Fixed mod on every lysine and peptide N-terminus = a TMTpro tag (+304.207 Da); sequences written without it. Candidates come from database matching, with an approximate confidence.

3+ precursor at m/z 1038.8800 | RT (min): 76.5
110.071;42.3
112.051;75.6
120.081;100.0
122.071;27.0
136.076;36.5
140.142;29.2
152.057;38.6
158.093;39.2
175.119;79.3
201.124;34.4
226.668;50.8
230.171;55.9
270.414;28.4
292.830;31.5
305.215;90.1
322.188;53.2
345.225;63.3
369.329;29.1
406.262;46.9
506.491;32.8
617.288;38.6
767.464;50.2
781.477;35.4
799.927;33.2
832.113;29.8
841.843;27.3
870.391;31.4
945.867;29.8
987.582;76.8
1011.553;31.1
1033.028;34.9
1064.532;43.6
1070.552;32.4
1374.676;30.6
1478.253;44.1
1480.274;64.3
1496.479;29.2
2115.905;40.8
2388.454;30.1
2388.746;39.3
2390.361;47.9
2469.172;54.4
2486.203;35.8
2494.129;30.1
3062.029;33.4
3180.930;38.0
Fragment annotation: 120.081 [immonium F]; 158.093 [y1-NH3]; 175.119 [y1]; 305.215 [intact tag]; 345.225 [y3]; 406.262 [b1]; 767.464 [b4]; 799.927 [b11^2+]; 987.582 [y9]; 1064.532 [b16^2+]
Candidate sequences: {"TFITIGDRNFEVEADDLVTISELGR": "90%"}
PTMs: only the fixed ones
Molecular formula: C131[13C]7H221N33[15N]2O46
Intensity explained: 31%
Backbone bonds with an ion: 6 of 24
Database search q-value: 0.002
Taxon: Homo sapiens
Neutral mass: 3113.618 Da
Order taken from the database: F2-T4, I5-E11, V12-D16, L17-E22, L23-G24

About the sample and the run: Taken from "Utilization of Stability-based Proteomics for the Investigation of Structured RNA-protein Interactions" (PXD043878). Sample source (organism): Homo sapiens. The sample: strain: LNCaP; material: nuclear lysate. Digestion was done with trypsin. Spectra from Orbitrap Exploris 480, fragmentation method HCD.